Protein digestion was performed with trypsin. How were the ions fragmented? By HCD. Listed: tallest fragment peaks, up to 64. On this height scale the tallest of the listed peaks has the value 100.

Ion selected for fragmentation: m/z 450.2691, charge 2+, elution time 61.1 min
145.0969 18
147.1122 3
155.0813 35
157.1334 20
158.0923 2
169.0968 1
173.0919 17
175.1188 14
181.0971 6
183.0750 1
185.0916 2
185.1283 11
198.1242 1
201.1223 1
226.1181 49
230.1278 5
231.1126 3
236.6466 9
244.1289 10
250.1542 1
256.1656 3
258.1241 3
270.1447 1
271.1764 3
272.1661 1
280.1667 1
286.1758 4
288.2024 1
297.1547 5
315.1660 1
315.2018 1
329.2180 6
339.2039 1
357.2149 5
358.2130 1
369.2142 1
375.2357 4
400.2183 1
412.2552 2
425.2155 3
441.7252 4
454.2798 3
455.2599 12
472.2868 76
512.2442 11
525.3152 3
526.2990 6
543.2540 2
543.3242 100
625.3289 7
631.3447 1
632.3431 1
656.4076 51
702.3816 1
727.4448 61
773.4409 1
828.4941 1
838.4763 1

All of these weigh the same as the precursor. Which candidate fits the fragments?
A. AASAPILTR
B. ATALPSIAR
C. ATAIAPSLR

ATAIAPSLR, labeled C. b and y ions matched in the spectrum: 2 for A, 9 for B and 13 for C.

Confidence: 0.99
Peak annotations: 543.3242 -> y(5) | 472.2868 -> y(4) | 727.4448 -> y(7) | 656.4076 -> y(6) | 226.1181 -> b(3)-H2O | 155.0813 -> b(2)-H2O | 157.1334 -> AI-CO internal | 145.0969 -> a(2) | 173.0919 -> b(2) | 175.1188 -> y(1) | 455.2599 -> y(4)-NH3 | 185.1283 -> AI internal | 244.1289 -> b(3) | 236.6466 -> y(4)++ | 526.2990 -> y(5)-NH3 | 329.2180 -> a(4) | 357.2149 -> b(4) | 286.1758 -> TAI internal | 375.2357 -> y(3) | 271.1764 -> y(2)-NH3 | 525.3152 -> y(5)-H2O | 256.1656 -> AIA internal | 454.2798 -> y(4)-H2O | 185.0916 -> PS internal | 158.0923 -> y(1)-NH3 | 272.1661 -> y(5)++ | 339.2039 -> b(4)-H2O | 369.2142 -> IAPS internal | 169.0968 -> AP internal | 201.1223 -> SL internal | 828.4941 -> y(8) | 288.2024 -> y(2)